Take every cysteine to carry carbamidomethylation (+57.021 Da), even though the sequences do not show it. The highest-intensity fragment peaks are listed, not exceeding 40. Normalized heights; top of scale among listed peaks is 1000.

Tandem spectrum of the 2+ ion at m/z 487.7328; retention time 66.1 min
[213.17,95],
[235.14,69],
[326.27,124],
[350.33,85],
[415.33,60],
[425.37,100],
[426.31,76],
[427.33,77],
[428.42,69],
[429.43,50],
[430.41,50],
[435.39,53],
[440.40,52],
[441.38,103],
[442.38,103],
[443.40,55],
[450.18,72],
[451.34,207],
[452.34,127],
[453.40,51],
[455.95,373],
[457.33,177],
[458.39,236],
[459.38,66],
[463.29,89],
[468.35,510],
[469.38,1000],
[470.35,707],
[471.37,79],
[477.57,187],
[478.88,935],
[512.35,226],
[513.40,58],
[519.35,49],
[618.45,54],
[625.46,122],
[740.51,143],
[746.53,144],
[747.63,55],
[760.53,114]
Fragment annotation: 213.17 y2, 235.14 b2, 326.27 y3, 350.33 b3, 425.37 y4, 463.29 b4, 478.88 precursor-18^2+, 512.35 y5, 513.40 y5 M+1, 625.46 y6, 740.51 y7
Best candidate: M(ox)SDLSVIGH
ID confidence: 99%
Alternative assignments: n/a
Modified residues: oxidation on M1 | Chemical formula: C40H67N11O15S | Share of listed intensity explained: 29% | Bonds covered: 6 of 8 | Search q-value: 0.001 | Protein match: Versican core protein (VCAN, P13611) | Observed mass: 973.451 Da | Specificity: one end was not made by the enzyme

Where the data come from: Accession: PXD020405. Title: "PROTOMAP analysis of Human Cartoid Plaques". In terms of species, the sample is from Homo sapiens. Digestion enzyme: trypsin. Fragmentation was carried out by CID. MS2 resolution: low (0.5 m/z tolerance).